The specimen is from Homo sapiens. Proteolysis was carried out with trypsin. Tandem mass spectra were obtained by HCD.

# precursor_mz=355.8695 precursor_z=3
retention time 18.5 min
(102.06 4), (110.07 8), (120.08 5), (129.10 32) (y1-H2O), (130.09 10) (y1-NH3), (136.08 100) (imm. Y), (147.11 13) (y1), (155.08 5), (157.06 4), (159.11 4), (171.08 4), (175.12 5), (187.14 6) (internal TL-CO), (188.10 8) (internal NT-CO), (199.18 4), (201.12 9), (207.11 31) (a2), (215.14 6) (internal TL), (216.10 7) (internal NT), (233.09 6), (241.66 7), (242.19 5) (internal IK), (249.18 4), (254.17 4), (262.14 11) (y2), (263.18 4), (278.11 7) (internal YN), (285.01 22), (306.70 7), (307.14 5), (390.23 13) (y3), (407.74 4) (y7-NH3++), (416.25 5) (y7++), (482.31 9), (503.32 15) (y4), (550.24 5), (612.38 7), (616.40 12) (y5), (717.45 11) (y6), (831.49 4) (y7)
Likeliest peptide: AYNTLIKDK
How sure: confident
PTMs: none
Chemical formula: C48H80N12O15
Calculated monoisotopic mass: 1064.5866 Da
Bonds covered: 7 of 8
From protein: Carnitine O-acetyltransferase (CRAT, P43155)
Location: 262-270
Measured neutral mass: 1064.587 Da
Order not shown by the fragments: A1-Y2